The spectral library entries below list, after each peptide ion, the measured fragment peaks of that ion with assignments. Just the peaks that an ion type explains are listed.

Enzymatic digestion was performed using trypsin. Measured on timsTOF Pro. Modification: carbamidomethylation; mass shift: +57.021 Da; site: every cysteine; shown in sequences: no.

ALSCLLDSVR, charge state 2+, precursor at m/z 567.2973
246.122 <6> (int CL-CO); 248.069 <3> (int SC); 254.149 <2> (b3-H2O); 274.119 <5> (int CL); 316.146 <2> (int LDS); 343.139 <3> (int LSC-H2O); 343.205 <3> (y3-H2O); 361.149 <7> (int LSC)
361.216 <28> (y3); 414.176 <5> (b4-H2O); 431.722 <2> (y7²⁺); 432.185 <5> (b4); 458.234 <3> (y4-H2O); 459.219 <4> (y4-NH3); 466.234 <2> (y8-H2O²⁺); 474.235 <4> (int LSCL)
476.241 <48> (y4); 522.770 <3> (y9-H2O²⁺); 527.256 <3> (b5-H2O); 558.292 <2> (precursor-H2O²⁺); 571.317 <3> (y5-H2O); 572.295 <3> (y5-NH3); 589.323 <92> (y5); 684.394 <2> (y6-H2O)
702.407 <74> (y6); 844.425 <2> (y7-H2O); 845.412 <3> (y7-NH3); 862.439 <43> (y7); 931.457 <8> (y8-H2O); 932.448 <3> (y8-NH3); 933.452 <4> (y8-NH3 iso1); 949.467 <100> (y8)
1062.556 <2> (y9)
Probability correct: 99%

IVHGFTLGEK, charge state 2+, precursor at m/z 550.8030
315.160 <11> (y3-H2O); 350.215 <25> (b3); 407.234 <17> (b4); 435.720 <23> (y8-H2O²⁺); 443.199 <22> (int HGFT); 444.725 <37> (y8²⁺); 485.259 <13> (y9-H2O²⁺); 547.303 <8> (y5)
554.304 <11> (b5); 694.371 <9> (y6); 750.413 <13> (b7-H2O); 751.393 <100> (y7); 807.456 <9> (b8-H2O); 888.442 <37> (y8); 987.514 <10> (y9)
Probability correct: 99%

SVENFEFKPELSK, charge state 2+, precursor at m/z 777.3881
340.184 <22> (int PEL); 413.168 <24> (b4-NH3); 430.187 <24> (b4); 476.264 <41> (y4); 520.200 <28> (int ENFE); 549.256 <28> (a5); 573.318 <93> (y5); 577.254 <34> (b5)
619.816 <42> (y10²⁺); 620.315 <46> (y10²⁺ iso1); 684.336 <47> (y11²⁺); 684.841 <67> (y11²⁺ iso1); 706.303 <37> (b6); 768.379 <30> (precursor-H2O²⁺); 768.879 <53> (precursor-NH3²⁺); 769.378 <57> (precursor-NH3²⁺ iso1)
848.480 <90> (y7); 977.520 <100> (y8)
Probability correct: 99%